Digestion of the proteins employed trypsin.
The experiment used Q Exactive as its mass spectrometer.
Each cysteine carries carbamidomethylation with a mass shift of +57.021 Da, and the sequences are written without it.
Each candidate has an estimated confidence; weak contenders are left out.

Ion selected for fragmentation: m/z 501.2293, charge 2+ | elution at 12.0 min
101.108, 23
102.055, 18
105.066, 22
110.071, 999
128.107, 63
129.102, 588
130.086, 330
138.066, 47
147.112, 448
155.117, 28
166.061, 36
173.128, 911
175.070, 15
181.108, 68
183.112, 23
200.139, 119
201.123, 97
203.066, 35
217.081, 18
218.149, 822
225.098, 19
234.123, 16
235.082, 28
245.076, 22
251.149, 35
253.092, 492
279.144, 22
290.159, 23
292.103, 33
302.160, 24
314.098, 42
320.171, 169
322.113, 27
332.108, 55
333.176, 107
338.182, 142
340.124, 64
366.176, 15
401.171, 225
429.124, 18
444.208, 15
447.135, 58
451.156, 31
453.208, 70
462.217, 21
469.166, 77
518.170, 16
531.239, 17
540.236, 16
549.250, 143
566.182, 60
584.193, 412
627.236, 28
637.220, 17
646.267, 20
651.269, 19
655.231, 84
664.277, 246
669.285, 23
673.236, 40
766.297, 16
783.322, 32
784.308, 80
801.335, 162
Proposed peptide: SIHDSEDAK [0.99]
Modifications: none
Theoretical neutral mass: 1000.4462 Da
Mass error: -2.1 ppm
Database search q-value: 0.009
Measured neutral mass: 1000.444 Da
Specificity: one end was not made by the enzyme
Ions assigned: 147.112 y1, 218.149 y2, 333.176 y3, 462.217 y4, 549.250 y5, 664.277 y6, 801.335 y7, 401.171 y7(2+), 201.123 b2, 338.182 b3, 453.208 b4, 540.236 b5, 669.285 b6, 784.308 b7, 129.102 y1-18, 130.086 y1-17, 200.139 y2-18, 444.208 y4-18, 531.239 y5-18, 646.267 y6-18, 783.322 y7-18, 183.112 b2-18, 320.171 b3-18, 651.269 b6-18, 766.297 b7-18, 173.128 a2, 175.070 DS-28 internal, 203.066 DS internal, 217.081 SE internal, 225.098 HD-28 internal, 245.076 ED internal, 251.149 IH internal, 253.092 HD internal, 314.098 DSE-18 internal, 322.113 HDS-18 internal, 332.108 DSE internal, 340.124 HDS internal, 366.176 IHD internal, 447.135 DSED internal, 469.166 HDSE internal, 101.108 Imm-K, 102.055 Imm-E, 110.071 Imm-H